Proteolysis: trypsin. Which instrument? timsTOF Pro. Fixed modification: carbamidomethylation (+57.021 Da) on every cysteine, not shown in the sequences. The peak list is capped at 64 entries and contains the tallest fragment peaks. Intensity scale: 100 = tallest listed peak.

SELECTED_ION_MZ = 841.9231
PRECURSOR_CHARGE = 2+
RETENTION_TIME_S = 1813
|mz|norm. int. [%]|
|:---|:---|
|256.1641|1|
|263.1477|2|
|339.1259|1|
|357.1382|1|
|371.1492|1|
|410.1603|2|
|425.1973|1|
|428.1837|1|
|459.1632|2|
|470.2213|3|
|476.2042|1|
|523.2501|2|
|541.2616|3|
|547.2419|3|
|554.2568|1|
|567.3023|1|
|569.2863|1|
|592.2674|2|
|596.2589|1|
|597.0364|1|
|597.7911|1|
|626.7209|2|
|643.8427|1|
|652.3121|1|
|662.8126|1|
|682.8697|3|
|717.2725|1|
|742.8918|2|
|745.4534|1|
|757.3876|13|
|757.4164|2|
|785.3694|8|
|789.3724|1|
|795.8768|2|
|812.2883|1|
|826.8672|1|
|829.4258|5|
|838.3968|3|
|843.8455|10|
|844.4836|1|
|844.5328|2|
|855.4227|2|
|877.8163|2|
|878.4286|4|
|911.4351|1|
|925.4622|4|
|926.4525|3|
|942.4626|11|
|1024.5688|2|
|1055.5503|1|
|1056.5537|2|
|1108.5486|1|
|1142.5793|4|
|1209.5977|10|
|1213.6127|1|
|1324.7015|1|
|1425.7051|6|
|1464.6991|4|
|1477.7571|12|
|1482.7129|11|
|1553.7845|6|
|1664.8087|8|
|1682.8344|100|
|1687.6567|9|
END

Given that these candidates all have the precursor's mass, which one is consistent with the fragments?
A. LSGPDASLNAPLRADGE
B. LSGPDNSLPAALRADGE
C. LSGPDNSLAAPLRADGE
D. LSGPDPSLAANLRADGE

Which one? A, LSGPDASLNAPLRADGE. Count the b and y ions that match: 13 for A, 6 for B, 9 for C and 6 for D.

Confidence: 99%
Peak identities:
parent 1682.83
y7 757.39
y9 942.46
y15 1482.71
y16^2 785.37
y14 1425.71
y15-H2O 1464.70
y11 1142.58
b5 470.22
b6 541.26
b9-NH3 838.40
b10 926.45
y5 547.24
b9 855.42
y10 iso1 1056.55
b6-H2O 523.25
internal SGPD 357.14
y10 1055.55
y12 1213.61